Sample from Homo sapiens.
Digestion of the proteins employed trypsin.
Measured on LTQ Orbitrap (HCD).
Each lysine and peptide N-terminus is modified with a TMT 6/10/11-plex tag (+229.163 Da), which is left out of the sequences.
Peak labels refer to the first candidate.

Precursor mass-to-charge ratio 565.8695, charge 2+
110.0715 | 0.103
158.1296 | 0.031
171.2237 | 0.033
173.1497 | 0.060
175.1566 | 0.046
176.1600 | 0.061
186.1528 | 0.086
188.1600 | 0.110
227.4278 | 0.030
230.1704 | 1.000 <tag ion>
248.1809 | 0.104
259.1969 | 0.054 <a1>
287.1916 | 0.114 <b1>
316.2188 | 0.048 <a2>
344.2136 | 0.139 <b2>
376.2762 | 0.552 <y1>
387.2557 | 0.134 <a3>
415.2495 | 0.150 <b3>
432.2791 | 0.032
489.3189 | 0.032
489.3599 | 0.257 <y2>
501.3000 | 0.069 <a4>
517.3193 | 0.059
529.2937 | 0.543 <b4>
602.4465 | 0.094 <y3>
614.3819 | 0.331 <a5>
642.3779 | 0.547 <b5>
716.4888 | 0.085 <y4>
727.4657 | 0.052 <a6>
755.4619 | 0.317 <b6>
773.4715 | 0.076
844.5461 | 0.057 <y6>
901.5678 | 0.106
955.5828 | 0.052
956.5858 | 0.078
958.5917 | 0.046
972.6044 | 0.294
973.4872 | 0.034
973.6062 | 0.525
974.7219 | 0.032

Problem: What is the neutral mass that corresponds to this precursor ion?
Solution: 1129.724 Da = 2 × (m/z − 1.00728).

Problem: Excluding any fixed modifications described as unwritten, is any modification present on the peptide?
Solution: No, there is none to report.

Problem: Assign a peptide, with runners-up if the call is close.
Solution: GGANLIK 0.99

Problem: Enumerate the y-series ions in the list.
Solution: y1, y2, y3, y4 and y6.

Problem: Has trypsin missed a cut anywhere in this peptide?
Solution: No.

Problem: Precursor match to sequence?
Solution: The expected m/z is 565.8685, making the error +1.7 ppm.

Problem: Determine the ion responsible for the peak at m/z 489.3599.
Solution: Identity of m/z 489.3599: y2 - the last 2 residues (IK), charge 1+.